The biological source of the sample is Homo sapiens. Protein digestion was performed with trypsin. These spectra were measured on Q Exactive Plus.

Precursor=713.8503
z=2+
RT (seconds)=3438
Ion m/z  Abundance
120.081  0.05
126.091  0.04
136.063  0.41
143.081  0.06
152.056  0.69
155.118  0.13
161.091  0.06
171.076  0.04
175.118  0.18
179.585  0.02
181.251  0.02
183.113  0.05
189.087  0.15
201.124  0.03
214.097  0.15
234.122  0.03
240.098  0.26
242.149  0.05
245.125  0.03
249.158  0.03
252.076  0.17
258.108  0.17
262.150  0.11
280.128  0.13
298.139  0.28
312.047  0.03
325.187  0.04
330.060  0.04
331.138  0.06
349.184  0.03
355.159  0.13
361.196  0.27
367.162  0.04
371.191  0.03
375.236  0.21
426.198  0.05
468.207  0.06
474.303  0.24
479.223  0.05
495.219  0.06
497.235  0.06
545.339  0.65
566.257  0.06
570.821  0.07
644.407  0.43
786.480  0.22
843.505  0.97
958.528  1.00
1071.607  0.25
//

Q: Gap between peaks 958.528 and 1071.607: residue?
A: The interval measures 113.079 and matches leucine or isoleucine (L/I), residue mass 113.084.

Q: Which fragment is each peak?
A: [(175.12, "y1"), (262.15, "y2"), (375.24, "y3"), (474.30, "y4"), (545.34, "y5"), (644.41, "y6"), (786.48, "y8"), (843.51, "y9"), (958.53, "y10"), (1071.61, "y11"), (189.09, "b2"), (245.13, "y2-NH3"), (570.82, "y12-H3PO4^2"), (171.08, "b2-H2O"), (258.11, "b3-H3PO4"), (371.19, "b4-H3PO4"), (161.09, "a2"), (143.08, "int AA"), (183.11, "int LS-H2O"), (201.12, "int LS"), (242.15, "int AAV")]

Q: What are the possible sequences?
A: TSS(ph)LDGAAVAVLSR
ID confidence: 0.95
Other candidates: nothing close

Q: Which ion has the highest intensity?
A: The ion y10 accounts for m/z 958.528: the last 10 residues (DGAAVAVLSR), charge 1+.